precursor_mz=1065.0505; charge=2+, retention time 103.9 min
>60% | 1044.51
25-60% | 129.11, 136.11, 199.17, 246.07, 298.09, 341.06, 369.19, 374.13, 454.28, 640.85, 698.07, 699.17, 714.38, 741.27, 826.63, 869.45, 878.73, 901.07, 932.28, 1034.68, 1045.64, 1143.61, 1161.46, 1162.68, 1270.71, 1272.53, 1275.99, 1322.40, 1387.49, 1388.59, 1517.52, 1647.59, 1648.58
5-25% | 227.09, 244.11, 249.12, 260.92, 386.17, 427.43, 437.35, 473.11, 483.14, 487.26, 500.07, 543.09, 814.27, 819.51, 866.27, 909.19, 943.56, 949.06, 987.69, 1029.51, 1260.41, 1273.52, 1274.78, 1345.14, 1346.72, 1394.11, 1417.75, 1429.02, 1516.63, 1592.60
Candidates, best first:
* LLAALMEDEVGSGENLLGAAR - 99%
Mods: none; Molecular formula: C90H153N25O32S; Theoretical neutral mass: 2128.0834 Da; Cleavages seen: 13 of 20
Annotation: 1044.51 (y11+); 369.19 (b4+); 1387.49 (y14+); 1045.64 (y11+ 13C); 1272.53 (y13+); 1647.59 (y16+); 374.13 (y4+); 298.09 (b3+); 1143.61 (y12+); 246.07 (y2+); 1388.59 (y14+ 13C); 1648.58 (y16+ 13C); 454.28 (a5+); 199.17 (a2+); 714.38 (y7+); 1273.52 (y13+ 13C); 1516.63 (y15+); 487.26 (y5+); 227.09 (b2+)

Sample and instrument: organism=Xenopus laevis. The sample: material: egg extract; extract: biotinylated H3.3 N-terminal tail peptide pull-down, streptavidin beads. Digestion enzyme: trypsin. Recorded with HCD fragmentation (instrument: Orbitrap Fusion). Fragment m/z values are accurate only to about 0.5.